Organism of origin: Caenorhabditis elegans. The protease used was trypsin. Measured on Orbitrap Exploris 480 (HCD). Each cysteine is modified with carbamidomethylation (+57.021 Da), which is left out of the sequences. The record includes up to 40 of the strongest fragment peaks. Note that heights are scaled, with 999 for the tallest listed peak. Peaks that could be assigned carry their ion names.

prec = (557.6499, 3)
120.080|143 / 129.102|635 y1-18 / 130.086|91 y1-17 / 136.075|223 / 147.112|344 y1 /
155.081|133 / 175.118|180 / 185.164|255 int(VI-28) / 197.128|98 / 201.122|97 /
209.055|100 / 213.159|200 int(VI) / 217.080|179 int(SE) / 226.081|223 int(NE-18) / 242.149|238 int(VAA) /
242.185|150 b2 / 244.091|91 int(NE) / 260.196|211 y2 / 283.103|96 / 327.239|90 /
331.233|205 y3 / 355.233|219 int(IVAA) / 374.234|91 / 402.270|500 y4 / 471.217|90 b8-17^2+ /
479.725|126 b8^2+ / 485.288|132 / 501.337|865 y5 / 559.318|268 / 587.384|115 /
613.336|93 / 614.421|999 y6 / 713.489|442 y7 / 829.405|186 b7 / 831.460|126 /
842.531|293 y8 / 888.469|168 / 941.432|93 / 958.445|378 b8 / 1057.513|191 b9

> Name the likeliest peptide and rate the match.
LKNEQSEEVIVAAIK - high

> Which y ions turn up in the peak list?
y1, y2, y3, y4, y5, y6, y7 and y8.

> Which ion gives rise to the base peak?
The ion observed at m/z 614.421 is y6. It represents the last 6 residues (IVAAIK), charge 1+.

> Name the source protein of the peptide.
RNA-binding protein RO60 (rop-1, Q27274), residues 340 to 354.